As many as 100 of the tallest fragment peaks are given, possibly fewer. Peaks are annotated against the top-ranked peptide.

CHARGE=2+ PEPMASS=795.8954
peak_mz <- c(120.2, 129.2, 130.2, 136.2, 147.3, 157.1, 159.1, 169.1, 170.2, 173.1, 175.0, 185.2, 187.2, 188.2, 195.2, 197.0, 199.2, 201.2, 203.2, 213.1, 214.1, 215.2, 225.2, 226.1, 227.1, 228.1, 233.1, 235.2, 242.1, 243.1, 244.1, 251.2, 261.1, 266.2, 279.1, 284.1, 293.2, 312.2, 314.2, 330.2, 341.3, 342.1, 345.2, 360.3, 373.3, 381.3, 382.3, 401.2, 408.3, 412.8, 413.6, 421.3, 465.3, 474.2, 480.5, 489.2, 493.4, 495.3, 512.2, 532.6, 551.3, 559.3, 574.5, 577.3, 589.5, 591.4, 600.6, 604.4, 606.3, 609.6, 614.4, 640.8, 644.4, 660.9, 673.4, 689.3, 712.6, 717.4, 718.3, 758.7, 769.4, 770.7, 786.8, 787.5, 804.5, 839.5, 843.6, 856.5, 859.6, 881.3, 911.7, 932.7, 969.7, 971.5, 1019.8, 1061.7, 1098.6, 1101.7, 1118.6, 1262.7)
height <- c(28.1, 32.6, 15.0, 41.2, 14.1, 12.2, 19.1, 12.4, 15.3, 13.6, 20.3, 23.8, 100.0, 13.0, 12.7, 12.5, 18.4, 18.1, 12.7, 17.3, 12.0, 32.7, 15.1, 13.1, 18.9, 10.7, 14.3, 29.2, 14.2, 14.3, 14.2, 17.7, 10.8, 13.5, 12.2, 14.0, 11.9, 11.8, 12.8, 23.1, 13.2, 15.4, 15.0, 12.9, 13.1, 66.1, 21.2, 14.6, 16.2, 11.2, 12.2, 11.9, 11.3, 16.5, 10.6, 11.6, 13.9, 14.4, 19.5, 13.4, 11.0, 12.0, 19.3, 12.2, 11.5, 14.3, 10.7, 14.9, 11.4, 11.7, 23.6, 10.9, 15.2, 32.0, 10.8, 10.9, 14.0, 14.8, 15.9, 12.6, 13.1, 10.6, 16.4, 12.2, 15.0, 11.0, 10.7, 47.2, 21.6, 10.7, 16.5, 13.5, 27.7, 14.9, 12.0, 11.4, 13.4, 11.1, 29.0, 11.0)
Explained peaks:
- y1-H2O+, 129.2
- Y immonium, 136.2
- y1+, 147.3
- a2+, 187.2
- b2+, 215.2
- y2-H2O+, 266.2
- y2+, 284.1
- b3-H2O+, 312.2
- b3+, 330.2
- y3+, 381.3
- y3+ isotope, 382.3
- a4+, 465.3
- b4+, 493.4
- y4-NH3+, 495.3
- y4+, 512.2
- b6-H2O+, 717.4
- y8-NH3+, 839.5
- y8+, 856.5
- y9+, 969.7
- y10+, 1098.6
First choice: TIDYEIGSSIMPHK, secure, 99%
Chemical formula: C70H111N17O23S
Theoretical neutral mass: 1589.7759 Da
Cleavages seen: 9 of 13
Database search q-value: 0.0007
Observed mass: 1589.776 Da

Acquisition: Organism(s): Buchnera aphidicola str. APS (Acyrthosiphon pisum). Tests a procedure to isolate flagellum basal body complexes from the membrane of the aphid endosymbiont Buchnera aphidicola. Samples were taken at five successive purification steps (lysate, pH 10, first spin, third spin, final pellet) and analysed by proteomics to follow the enrichment of flagellum-related proteins. Sample conditions: strain: APS (symbiont of Acyrthosiphon pisum); material: Buchnera cells isolated from pea aphids; host: Acyrthosiphon pisum line LSR1, 4th instar. The sample was digested using trypsin. The mass spectrometer was Orbitrap Fusion. The fragment scans are low resolution (about ±0.5 m/z).